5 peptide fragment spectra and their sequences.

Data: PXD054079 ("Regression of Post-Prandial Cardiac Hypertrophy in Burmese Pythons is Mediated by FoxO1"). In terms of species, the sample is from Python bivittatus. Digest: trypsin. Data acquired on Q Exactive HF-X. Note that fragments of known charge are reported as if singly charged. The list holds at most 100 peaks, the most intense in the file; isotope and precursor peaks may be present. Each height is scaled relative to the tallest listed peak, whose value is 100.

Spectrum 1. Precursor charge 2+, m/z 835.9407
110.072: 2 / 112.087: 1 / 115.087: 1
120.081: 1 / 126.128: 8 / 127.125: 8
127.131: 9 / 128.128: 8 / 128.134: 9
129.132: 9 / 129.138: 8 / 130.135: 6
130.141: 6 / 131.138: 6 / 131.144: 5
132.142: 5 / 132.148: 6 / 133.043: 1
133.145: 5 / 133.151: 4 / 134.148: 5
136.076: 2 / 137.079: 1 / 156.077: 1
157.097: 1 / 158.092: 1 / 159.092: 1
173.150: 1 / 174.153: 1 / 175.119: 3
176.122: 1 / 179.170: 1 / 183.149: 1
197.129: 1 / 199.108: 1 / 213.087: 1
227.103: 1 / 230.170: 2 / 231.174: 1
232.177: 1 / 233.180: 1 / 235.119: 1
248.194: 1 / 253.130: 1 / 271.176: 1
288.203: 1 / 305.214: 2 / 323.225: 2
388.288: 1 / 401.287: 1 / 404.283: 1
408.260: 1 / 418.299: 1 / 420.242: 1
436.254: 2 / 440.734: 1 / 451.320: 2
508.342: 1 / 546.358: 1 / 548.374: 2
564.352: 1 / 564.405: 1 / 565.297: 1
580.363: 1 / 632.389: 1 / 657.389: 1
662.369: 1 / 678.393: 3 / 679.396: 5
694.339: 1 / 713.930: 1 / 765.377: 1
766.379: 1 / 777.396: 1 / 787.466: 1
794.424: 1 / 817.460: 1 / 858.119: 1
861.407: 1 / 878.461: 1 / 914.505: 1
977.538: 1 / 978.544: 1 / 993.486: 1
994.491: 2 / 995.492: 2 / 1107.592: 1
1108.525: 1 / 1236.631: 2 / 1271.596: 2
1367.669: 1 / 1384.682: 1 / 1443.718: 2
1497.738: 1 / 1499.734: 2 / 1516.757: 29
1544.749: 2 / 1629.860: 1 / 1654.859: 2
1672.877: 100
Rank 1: [TMTpro]-MEEALDNYIIR
ID confidence: 0.90
Could also be: -
Source protein: propionyl-CoA carboxylase (LOC103054318, A0A9F2PML3); Protein's organism: Python bivittatus
Annotation: y1+ +R = 175.119; y2+ +I = 288.203; y3+ +I = 401.287; y4+ +Y = 564.352; y5+ +N = 678.393; y8+ +ALD = 977.538; b1+ +[TMTpro]-M = 436.254; b2+ +E = 565.297; b3+ +E = 694.339; b4+ +A = 765.377; b5+ +L = 878.461; b6+ +D = 993.486; y1-NH3+ = 158.092; y2-NH3+ = 271.176; a1+ = 408.260; R-NH3 immonium = 112.087; Y immonium = 136.076; cleaved tag = 305.214; reporter = 126.128; reporter = 127.125; reporter = 127.131; reporter = 128.128; reporter = 128.134; reporter = 129.132; reporter = 129.138; reporter = 130.135; reporter = 130.141; reporter = 131.138; reporter = 131.144; reporter = 132.142; reporter = 132.148; reporter = 133.145; reporter = 133.151; reporter = 134.148; Y immonium isotope = 137.079; y1+ isotope = 176.122

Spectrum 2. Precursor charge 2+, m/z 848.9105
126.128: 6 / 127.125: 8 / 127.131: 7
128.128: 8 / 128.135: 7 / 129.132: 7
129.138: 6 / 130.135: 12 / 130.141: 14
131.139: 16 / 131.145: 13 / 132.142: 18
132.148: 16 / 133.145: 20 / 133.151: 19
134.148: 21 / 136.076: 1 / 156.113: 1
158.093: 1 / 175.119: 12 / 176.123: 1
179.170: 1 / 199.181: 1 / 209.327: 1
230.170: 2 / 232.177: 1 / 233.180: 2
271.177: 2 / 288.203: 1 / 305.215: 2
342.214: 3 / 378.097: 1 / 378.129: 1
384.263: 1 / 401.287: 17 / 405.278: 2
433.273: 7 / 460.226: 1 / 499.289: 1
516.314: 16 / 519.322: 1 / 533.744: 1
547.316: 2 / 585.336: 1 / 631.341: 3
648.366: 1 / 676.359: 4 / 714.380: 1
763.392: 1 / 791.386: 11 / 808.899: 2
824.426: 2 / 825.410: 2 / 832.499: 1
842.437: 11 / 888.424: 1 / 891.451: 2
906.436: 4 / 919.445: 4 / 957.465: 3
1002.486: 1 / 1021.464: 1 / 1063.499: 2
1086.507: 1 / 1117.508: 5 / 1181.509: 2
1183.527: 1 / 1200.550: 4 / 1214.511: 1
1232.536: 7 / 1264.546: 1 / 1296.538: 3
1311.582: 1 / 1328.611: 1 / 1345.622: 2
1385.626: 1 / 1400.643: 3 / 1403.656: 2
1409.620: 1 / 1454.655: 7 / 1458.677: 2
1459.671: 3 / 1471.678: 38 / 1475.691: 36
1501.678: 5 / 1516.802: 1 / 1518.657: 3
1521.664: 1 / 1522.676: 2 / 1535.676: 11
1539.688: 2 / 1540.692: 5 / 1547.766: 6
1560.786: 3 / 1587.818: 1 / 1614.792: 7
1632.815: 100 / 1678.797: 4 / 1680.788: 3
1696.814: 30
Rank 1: [TMTpro]-QNEDQM[Oxidation]DDLIR
ID confidence: 0.99
Could also be: -
Source protein: 2-hydroxyacyl-CoA lyase 2 (ILVBL, A0A9F5IW01); Protein's organism: Python bivittatus
Annotation: y1+ +R = 175.119; y2+ +I = 288.203; y3+ +L = 401.287; y4+ +D = 516.314; y5+ +D = 631.341; y7+ +QM[Oxidation] = 906.436; y8+ +D = 1021.464; y10+ +NE = 1264.546; b1+ +[TMTpro]-Q = 433.273; b2+ +N = 547.316; b3+ +E = 676.359; b4+ +D = 791.386; b5+ +Q = 919.445; b7+ +M[Oxidation]D = 1181.509; b8+ +D = 1296.538; b9+ +L = 1409.620; y1-NH3+ = 158.093; y2-NH3+ = 271.177; y3-NH3+ = 384.263; y4-NH3+ = 499.289; y6-CH4SO+ = 714.380; y7-CH4SO+ = 842.437; y7-H2O+ = 888.424; y8-CH4SO+ = 957.465; y9-CH4SO+ = 1086.507; y10-CH4SO+ = 1200.550; b6-CH4SO+ = 1002.486; b7-CH4SO+ = 1117.508; b8-CH4SO+ = 1232.536; b9-CH4SO+ = 1345.622; a1+ = 405.278; a2+ = 519.322; a3+ = 648.366; a4+ = 763.392; a5+ = 891.451; p+ = 1696.814; M[Oxidation]DD internal = 378.097; cleaved tag = 305.215; reporter = 126.128; reporter = 127.125; reporter = 127.131; reporter = 128.128; reporter = 128.135; reporter = 129.132; reporter = 129.138; reporter = 130.135; reporter = 130.141; reporter = 131.139; reporter = 131.145; reporter = 132.142; reporter = 132.148; reporter = 133.145; reporter = 133.151; reporter = 134.148; y1+ isotope = 176.123

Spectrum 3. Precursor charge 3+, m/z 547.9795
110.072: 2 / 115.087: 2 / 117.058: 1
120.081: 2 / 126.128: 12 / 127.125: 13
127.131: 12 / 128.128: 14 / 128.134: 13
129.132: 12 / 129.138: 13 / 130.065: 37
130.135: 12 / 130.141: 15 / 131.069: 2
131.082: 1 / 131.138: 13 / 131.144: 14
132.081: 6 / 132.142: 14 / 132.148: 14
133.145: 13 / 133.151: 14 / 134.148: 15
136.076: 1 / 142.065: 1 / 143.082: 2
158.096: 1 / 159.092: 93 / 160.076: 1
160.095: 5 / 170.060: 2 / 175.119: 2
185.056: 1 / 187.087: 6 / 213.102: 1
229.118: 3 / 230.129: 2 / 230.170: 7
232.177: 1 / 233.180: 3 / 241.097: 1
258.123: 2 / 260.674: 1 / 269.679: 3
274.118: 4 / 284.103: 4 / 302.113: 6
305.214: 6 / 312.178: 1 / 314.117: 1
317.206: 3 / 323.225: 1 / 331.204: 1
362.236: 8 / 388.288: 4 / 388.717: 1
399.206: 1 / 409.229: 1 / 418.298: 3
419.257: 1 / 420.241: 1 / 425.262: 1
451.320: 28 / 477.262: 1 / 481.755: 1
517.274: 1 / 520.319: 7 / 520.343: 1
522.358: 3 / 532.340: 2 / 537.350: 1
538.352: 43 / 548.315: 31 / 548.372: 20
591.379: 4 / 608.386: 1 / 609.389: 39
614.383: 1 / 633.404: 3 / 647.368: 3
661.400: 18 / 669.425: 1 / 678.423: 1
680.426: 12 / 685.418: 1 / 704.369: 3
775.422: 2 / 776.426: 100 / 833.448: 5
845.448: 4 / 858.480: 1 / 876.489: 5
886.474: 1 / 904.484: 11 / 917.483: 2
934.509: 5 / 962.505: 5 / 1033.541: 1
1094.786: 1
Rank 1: [TMTpro]-GWIDWAASK[TMTpro]
ID confidence: 0.99
Could also be: -
Annotation: y1+ +K[TMTpro] = 451.320; y2+ +S = 538.352; y2++ = 269.679; y3+ +A = 609.389; y4+ +A = 680.426; b1+ +[TMTpro]-G = 362.236; b3+ +WI = 661.400; b4+ +D = 776.426; b5+ +W = 962.505; b6+ +A = 1033.541; y2-H2O+ = 520.343; y2-H2O++ = 260.674; y3-H2O+ = 591.379; a2+ = 520.319; a3+ = 633.404; a5+ = 934.509; AA-CO internal = 115.087; AA internal = 143.082; ID internal = 229.118; WA-CO internal = 230.129; WA internal = 258.123; DW-CO internal = 274.118; DW internal = 302.113; W immonium = 159.092; cleaved tag = 305.214; reporter = 126.128; reporter = 127.125; reporter = 127.131; reporter = 128.128; reporter = 128.134; reporter = 129.132; reporter = 129.138; reporter = 130.135; reporter = 130.141; reporter = 131.138; reporter = 131.144; reporter = 132.142; reporter = 132.148; reporter = 133.145; reporter = 133.151; reporter = 134.148; W immonium isotope = 160.095

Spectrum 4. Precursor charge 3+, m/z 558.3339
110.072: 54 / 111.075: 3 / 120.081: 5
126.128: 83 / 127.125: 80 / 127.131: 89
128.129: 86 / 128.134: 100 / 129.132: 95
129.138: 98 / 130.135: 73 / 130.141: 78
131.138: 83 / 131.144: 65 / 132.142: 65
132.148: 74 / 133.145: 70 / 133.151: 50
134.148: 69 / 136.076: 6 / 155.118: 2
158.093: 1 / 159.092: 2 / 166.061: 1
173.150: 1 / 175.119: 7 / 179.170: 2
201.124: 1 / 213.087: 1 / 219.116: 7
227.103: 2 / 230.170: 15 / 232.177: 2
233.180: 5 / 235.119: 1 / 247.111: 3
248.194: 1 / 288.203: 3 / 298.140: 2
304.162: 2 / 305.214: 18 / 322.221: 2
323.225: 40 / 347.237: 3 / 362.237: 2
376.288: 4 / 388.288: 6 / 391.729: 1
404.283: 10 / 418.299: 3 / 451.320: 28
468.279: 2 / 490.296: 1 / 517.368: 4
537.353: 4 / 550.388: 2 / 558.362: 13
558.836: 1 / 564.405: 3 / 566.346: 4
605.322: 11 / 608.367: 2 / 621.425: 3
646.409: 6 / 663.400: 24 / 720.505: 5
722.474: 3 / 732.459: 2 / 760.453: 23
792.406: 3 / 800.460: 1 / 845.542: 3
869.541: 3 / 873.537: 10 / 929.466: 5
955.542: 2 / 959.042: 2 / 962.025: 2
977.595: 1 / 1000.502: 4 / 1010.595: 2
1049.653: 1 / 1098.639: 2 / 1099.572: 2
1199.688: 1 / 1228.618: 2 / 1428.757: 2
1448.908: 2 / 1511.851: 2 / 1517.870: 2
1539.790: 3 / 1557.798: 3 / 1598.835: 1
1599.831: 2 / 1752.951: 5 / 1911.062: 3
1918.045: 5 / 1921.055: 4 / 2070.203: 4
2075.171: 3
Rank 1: [TMTpro]-VIENIHPDK[TMTpro]
ID confidence: 0.99
Could also be: -
Source protein: Gamma-soluble NSF attachment protein (NAPG, A0A9F2R1Z5); Protein's organism: Python bivittatus
Annotation: y1+ +K[TMTpro] = 451.320; y2+ +D = 566.346; y3+ +P = 663.400; y4+ +H = 800.460; b1+ +[TMTpro]-V = 404.283; b2+ +I = 517.368; b3+ +E = 646.409; b4+ +N = 760.453; b5+ +I = 873.537; b6+ +H = 1010.595; y4-H2O++ = 391.729; a1+ = 376.288; a4+ = 732.459; a5+ = 845.542; H immonium = 110.072; cleaved tag = 305.214; reporter = 126.128; reporter = 127.125; reporter = 127.131; reporter = 128.129; reporter = 128.134; reporter = 129.132; reporter = 129.138; reporter = 130.135; reporter = 130.141; reporter = 131.138; reporter = 131.144; reporter = 132.142; reporter = 132.148; reporter = 133.145; reporter = 133.151; reporter = 134.148; H immonium isotope = 111.075

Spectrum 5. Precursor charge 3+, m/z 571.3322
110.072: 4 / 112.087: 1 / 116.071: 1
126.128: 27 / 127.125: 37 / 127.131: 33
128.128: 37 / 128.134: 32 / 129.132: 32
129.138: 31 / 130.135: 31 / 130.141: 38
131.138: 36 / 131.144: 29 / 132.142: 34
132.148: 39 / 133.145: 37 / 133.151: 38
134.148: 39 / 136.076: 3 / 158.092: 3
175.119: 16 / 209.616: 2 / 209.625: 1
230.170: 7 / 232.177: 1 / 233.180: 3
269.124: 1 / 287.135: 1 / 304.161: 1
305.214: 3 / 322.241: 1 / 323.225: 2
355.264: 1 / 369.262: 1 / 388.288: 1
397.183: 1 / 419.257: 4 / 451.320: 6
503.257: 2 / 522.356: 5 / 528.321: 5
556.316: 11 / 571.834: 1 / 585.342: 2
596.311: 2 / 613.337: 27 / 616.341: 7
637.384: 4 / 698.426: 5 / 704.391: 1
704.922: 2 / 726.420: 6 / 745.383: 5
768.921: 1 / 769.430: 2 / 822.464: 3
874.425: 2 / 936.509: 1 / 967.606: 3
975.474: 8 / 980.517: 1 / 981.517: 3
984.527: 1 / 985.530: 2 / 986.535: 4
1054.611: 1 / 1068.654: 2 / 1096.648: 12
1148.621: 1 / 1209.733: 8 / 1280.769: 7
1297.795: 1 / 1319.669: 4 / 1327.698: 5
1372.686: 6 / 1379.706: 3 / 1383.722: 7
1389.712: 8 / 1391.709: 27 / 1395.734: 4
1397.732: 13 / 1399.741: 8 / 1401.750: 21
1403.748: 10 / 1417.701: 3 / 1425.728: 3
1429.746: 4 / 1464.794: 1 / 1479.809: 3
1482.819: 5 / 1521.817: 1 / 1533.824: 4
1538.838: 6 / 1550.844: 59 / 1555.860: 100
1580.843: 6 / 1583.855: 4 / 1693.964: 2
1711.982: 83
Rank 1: [TMTpro]-K[TMTpro]TEEIAQER
ID confidence: 0.90
Could also be: -
Annotation: y1+ +R = 175.119; y2+ +E = 304.161; y4+ +AQ = 503.257; y5+ +I = 616.341; y6+ +E = 745.383; y7+ +E = 874.425; y8+ +T = 975.474; b1++ +[TMTpro]-K[TMTpro] = 369.262; b3+ +TE = 967.606; b4+ +E = 1096.648; b5+ +I = 1209.733; b6+ +A = 1280.769; b7++ +Q = 704.922; y1-NH3+ = 158.092; y2-NH3+ = 287.135; a4+ = 1068.654; p+ = 1711.982; R-NH3 immonium = 112.087; cleaved tag = 305.214; reporter = 126.128; reporter = 127.125; reporter = 127.131; reporter = 128.128; reporter = 128.134; reporter = 129.132; reporter = 129.138; reporter = 130.135; reporter = 130.141; reporter = 131.138; reporter = 131.144; reporter = 132.142; reporter = 132.148; reporter = 133.145; reporter = 133.151; reporter = 134.148